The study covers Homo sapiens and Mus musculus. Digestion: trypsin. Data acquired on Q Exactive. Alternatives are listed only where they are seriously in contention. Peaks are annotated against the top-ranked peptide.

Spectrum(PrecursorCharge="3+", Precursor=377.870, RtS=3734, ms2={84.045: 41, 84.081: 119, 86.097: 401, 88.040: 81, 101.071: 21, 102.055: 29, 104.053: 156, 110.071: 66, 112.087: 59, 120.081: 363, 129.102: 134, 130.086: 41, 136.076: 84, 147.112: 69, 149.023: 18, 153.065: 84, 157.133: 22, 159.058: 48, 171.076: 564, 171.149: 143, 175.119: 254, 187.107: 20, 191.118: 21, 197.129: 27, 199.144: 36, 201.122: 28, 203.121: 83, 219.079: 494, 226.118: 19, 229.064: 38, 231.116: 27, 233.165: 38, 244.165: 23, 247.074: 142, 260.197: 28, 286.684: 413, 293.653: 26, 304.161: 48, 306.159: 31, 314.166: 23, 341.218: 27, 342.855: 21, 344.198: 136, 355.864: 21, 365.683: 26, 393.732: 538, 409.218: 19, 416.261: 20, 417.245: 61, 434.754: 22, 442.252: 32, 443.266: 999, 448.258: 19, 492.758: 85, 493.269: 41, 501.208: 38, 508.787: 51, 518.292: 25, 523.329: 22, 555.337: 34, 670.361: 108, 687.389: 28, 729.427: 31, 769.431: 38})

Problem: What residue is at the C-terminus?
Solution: Arginine, written R.

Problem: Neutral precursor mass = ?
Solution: From (m/z − 1.00728) × 3 we get 1130.588 Da.

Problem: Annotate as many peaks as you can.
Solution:
y1 175.119
y4(2+) 286.684
y5 687.389
y5(2+) 344.198
y6(2+) 393.732
y7(2+) 443.266
y8(2+) 508.787
b2 247.074
y3-NH3 442.252
y4-NH3 555.337
y5-NH3 670.361
y6-NH3 769.431
y7-NH3(2+) 434.754
b2-H2O 229.064
a1 88.040
a2 219.079
internal-VV-CO 171.149
internal-VV 199.144
internal-MV-CO 203.121
internal-MV 231.116
immonium Q-NH3 84.045
immonium L/I 86.097
immonium Q 101.071
immonium M 104.053
immonium R-NH3 112.087

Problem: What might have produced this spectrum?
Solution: {"DMVVDIQRR": "very strong, 99%"}

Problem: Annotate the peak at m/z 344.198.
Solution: That peak, m/z 344.198, is y5(2+): the last 5 residues (DIQRR), charge 2+.

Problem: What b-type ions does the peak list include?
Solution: b2.

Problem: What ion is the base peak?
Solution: Ion y7(2+) is the peak at m/z 443.266: the last 7 residues (VVDIQRR), charge 2+.

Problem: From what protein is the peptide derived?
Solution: Nuclear migration protein nudC (NUDC, Q9Y266, Homo sapiens), residues 197 to 205.